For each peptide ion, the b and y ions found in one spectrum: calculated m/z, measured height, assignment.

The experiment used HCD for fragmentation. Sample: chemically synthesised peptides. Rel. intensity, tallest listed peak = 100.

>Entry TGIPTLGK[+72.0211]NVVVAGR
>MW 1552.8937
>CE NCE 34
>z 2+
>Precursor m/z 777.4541
mass:159.076 abundance:9 id:b2
mass:175.119 abundance:12 id:y1
mass:232.140 abundance:13 id:y2
mass:272.160 abundance:8 id:b3
mass:303.178 abundance:28 id:y3
mass:369.213 abundance:6 id:b4
mass:402.246 abundance:25 id:y4
mass:457.775 abundance:2 id:y8 2+
mass:470.261 abundance:4 id:b5
mass:501.314 abundance:29 id:y5
mass:542.827 abundance:4 id:y10 2+
mass:576.835 abundance:1 id:b11 2+
mass:583.345 abundance:1 id:b6
mass:593.351 abundance:2 id:y11 2+
mass:600.383 abundance:15 id:y6
mass:641.878 abundance:62 id:y12 2+
mass:698.420 abundance:2 id:y13 2+
mass:714.426 abundance:41 id:y7
mass:840.483 abundance:1 id:b8
mass:914.542 abundance:19 id:y8
mass:954.525 abundance:2 id:b9
mass:971.563 abundance:100 id:y9
mass:1053.594 abundance:1 id:b10
mass:1084.647 abundance:51 id:y10
mass:1185.695 abundance:31 id:y11
mass:1282.748 abundance:87 id:y12

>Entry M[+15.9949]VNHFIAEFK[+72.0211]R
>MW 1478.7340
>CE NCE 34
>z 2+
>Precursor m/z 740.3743
mass:175.119 abundance:21 id:y1
mass:247.111 abundance:14 id:b2
mass:361.154 abundance:10 id:b3
mass:375.235 abundance:5 id:y2
mass:498.213 abundance:15 id:b4
mass:522.303 abundance:22 id:y3
mass:560.301 abundance:17 id:y8 2+
mass:617.322 abundance:10 id:y9 2+
mass:645.281 abundance:10 id:b5
mass:651.346 abundance:15 id:y4
mass:666.857 abundance:4 id:y10 2+
mass:722.383 abundance:65 id:y5
mass:758.365 abundance:5 id:b6
mass:829.403 abundance:3 id:b7
mass:835.467 abundance:86 id:y6
mass:958.445 abundance:4 id:b8
mass:982.536 abundance:100 id:y7
mass:1105.514 abundance:2 id:b9
mass:1119.595 abundance:33 id:y8
mass:1233.637 abundance:24 id:y9
mass:1332.706 abundance:2 id:y10

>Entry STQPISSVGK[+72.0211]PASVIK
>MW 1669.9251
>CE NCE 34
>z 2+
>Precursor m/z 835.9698
mass:147.113 abundance:34 id:y1
mass:189.087 abundance:9 id:b2
mass:260.197 abundance:15 id:y2
mass:317.146 abundance:10 id:b3
mass:414.198 abundance:7 id:b4
mass:446.297 abundance:9 id:y4
mass:614.387 abundance:100 id:y6
mass:677.901 abundance:8 id:y13 2+
mass:814.503 abundance:8 id:y7
mass:871.525 abundance:64 id:y8
mass:970.593 abundance:20 id:y9
mass:1057.625 abundance:26 id:y10
mass:1144.657 abundance:64 id:y11
mass:1354.794 abundance:69 id:y13